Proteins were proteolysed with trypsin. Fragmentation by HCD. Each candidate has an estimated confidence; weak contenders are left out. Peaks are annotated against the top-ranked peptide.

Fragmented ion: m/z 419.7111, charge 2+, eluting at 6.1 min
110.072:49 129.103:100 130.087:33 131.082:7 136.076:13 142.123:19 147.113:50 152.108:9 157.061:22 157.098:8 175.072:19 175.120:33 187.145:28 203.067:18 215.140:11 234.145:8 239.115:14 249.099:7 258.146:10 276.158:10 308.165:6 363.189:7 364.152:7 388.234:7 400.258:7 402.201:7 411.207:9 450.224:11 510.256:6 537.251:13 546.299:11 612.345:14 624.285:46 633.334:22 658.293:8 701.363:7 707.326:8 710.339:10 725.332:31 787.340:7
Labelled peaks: 147.113 is y(1) +K, 276.158 is y(2) +E, 363.189 is y(3) +S, 450.224 is y(4) +S, 537.251 is y(5) +S, 624.285 is y(6) +S, 725.332 is y(7) +T, 215.140 is b(2) +LT, 129.103 is y(1)-H2O, 130.087 is y(1)-NH3, 258.146 is y(2)-H2O, 707.326 is y(7)-H2O, 187.145 is a(2)
Rank 1: LTSSSSEK
Match confidence: firm, 99%
Molecular formula: C33H59N9O16; Intensity explained: 50%; Bonds covered: 7 of 7; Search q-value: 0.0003; Precursor neutral mass: 837.408 Da; Residues whose order the peaks leave open: none